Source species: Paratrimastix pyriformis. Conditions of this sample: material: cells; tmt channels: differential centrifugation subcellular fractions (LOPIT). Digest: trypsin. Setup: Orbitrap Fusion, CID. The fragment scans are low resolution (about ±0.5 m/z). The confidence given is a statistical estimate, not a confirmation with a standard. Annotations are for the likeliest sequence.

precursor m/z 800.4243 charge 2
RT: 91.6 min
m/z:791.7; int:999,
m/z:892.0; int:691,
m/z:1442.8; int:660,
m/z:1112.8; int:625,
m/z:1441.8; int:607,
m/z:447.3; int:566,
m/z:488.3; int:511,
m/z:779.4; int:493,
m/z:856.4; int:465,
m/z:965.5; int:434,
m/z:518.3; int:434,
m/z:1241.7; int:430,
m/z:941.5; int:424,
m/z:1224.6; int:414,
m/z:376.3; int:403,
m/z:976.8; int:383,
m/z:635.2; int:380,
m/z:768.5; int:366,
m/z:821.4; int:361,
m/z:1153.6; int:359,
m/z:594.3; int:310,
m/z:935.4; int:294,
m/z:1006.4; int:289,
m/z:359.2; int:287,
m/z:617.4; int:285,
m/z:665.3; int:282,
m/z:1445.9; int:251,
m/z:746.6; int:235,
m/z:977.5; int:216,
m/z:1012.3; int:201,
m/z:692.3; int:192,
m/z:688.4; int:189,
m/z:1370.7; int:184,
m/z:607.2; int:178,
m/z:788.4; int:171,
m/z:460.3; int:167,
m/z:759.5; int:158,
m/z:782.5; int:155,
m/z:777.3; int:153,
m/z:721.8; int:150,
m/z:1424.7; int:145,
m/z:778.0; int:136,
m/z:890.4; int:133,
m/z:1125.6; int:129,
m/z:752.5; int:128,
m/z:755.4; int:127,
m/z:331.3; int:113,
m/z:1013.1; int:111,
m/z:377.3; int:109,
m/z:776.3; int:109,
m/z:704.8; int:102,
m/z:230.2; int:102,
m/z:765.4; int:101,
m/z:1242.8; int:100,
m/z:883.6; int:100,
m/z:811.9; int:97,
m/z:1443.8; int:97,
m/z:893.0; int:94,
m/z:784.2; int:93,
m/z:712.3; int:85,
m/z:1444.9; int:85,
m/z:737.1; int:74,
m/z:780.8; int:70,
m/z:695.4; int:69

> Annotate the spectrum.
791.7 p-H2O²⁺
1112.8 y8
447.3 y2
488.3 b2
779.4 y5
965.5 y7
1241.7 y9
1224.6 b9
376.3 y1
635.2 b3
821.4 b5
1153.6 b8
594.3 y3
935.4 b6
1006.4 b7
359.2 b1
617.4 b3-H2O
665.3 y4
692.3 b4
607.2 a3
460.3 a2
331.3 a1
377.3 y1 isotope
1242.8 y9 isotope

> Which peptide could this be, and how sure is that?
(+229.16)-EEFGENAFAK(+229.16) - almost certain

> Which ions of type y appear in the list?
y1, y2, y3, y4, y5, y7, y8 and y9.

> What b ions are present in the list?
b1, b2, b3, b4, b5, b6, b7, b8 and b9.

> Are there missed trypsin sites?
No missed cleavages.